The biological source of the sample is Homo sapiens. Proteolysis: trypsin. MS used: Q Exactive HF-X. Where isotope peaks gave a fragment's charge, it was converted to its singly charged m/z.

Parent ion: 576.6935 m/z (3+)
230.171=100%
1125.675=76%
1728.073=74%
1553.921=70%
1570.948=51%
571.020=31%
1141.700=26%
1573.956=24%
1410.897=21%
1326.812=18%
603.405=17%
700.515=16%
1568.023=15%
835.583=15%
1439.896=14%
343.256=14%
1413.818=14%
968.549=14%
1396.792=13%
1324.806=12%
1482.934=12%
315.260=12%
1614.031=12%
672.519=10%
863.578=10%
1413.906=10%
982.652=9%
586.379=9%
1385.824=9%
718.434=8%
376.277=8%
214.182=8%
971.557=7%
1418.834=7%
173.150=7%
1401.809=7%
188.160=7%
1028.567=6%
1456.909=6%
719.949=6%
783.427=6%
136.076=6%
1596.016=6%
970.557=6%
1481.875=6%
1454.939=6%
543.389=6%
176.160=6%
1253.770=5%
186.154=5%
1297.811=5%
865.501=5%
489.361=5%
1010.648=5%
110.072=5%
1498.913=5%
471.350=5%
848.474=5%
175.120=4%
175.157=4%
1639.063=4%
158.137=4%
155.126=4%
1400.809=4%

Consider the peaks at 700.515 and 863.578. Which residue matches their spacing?
Measured gap 163.063 versus residue mass 163.063: a match to tyrosine (Y).

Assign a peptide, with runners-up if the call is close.
(+229.16)-LK(+229.16)YFDK(+229.16)LN - 99%

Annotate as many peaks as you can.
136.076,Imm-Y
230.171,cleaved tag
315.260,a1
343.256,b1
571.020,prec-NH3^3
586.379,y3-NH3
603.405,y3
672.519,a2
700.515,b2
718.434,y4
783.427,internal-K(+229.16)YFD
835.583,a3
848.474,y5-NH3
863.578,b3
865.501,y5
982.652,a4
1010.648,b4
1028.567,y6
1125.675,b5
1385.824,y7
1454.939,a6
1482.934,b6
1568.023,a7
1596.016,b7
1728.073,prec

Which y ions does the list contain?
y3, y4, y5, y6 and y7.